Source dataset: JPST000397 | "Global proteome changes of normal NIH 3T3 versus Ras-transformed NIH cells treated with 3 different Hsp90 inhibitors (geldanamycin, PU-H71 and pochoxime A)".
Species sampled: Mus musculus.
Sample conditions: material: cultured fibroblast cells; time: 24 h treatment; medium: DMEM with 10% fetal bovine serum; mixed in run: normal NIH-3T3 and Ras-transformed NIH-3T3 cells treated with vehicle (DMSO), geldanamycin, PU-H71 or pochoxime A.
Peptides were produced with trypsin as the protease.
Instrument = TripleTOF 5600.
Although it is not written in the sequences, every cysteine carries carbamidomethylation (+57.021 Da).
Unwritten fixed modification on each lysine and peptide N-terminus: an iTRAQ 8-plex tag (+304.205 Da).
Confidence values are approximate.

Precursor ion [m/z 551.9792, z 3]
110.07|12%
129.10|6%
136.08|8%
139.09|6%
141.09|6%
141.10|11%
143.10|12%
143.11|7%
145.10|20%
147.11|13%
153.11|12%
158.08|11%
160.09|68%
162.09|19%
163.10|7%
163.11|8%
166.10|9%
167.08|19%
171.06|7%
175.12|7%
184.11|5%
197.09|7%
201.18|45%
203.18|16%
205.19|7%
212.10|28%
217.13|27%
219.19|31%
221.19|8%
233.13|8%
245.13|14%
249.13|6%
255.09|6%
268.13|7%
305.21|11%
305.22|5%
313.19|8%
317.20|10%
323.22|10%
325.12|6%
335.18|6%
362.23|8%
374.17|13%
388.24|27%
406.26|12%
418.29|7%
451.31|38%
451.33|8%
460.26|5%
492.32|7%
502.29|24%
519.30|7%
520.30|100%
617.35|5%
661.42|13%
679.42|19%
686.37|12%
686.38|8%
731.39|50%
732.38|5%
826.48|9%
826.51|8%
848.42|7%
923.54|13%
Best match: TNPNPFEVK (99%)
Modifications: only the fixed ones
Theoretical neutral mass: 1652.9347 Da
Precursor error: -11.4 ppm
Matched intensity: 32%
Backbone bonds with an ion: 7 of 8
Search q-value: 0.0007
Source protein: Nucleolar protein 14 (Nop14, Q8R3N1)
Residues: 27-35
Organism: Mus musculus
Stretches of unproven order: E7-V8
Marked peaks:
110.07|12% = unassigned
129.10|6% = unassigned
136.08|8% = unassigned
139.09|6% = unassigned
141.09|6% = unassigned
141.10|11% = unassigned
143.10|12% = unassigned
143.11|7% = unassigned
145.10|20% = unassigned
147.11|13% = unassigned
153.11|12% = unassigned
158.08|11% = unassigned
160.09|68% = unassigned
162.09|19% = unassigned
163.10|7% = unassigned
163.11|8% = unassigned
166.10|9% = unassigned
167.08|19% = unassigned
171.06|7% = unassigned
175.12|7% = unassigned
184.11|5% = unassigned
197.09|7% = unassigned
201.18|45% = unassigned
203.18|16% = unassigned
205.19|7% = unassigned
212.10|28% = unassigned
217.13|27% = unassigned
219.19|31% = unassigned
221.19|8% = unassigned
233.13|8% = unassigned
245.13|14% = unassigned
249.13|6% = unassigned
255.09|6% = unassigned
268.13|7% = unassigned
305.21|11% = unassigned
305.22|5% = unassigned
313.19|8% = unassigned
317.20|10% = unassigned
323.22|10% = unassigned
325.12|6% = unassigned
335.18|6% = unassigned
362.23|8% = unassigned
374.17|13% = unassigned
388.24|27% = unassigned
406.26|12% = b1
418.29|7% = unassigned
451.31|38% = y1
451.33|8% = unassigned
460.26|5% = unassigned
492.32|7% = a2
502.29|24% = b2-H2O
519.30|7% = y6^2
520.30|100% = b2
617.35|5% = b3
661.42|13% = y3-H2O
679.42|19% = y3
686.37|12% = unassigned
686.38|8% = unassigned
731.39|50% = b4
732.38|5% = unassigned
826.48|9% = y4
826.51|8% = unassigned
848.42|7% = unassigned
923.54|13% = y5